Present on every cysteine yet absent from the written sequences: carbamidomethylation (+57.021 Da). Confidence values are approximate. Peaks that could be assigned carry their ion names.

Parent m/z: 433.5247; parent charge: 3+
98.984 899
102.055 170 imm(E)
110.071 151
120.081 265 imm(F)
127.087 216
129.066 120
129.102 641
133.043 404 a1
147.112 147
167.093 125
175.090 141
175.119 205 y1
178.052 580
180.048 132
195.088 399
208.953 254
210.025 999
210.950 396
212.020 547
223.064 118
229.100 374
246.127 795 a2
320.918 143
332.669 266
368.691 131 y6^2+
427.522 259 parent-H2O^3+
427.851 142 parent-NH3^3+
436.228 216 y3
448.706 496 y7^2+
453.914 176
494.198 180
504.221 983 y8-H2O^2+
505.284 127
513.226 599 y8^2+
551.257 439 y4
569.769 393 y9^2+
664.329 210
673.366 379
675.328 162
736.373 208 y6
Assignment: CLECGKDFNR - high
Modifications: only the fixed ones | Elemental formula: C52H83N17O18S2 | Theoretical neutral mass: 1297.5543 Da | Explained intensity: 42% | Cleavages seen: 7 of 9 | Residues the ladder does not order: G5-K6, F8-N9

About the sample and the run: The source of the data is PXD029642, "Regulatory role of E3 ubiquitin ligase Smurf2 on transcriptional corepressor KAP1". The sample comes from Homo sapiens. The digestion used trypsin. Run on Q Exactive, fragmented with HCD.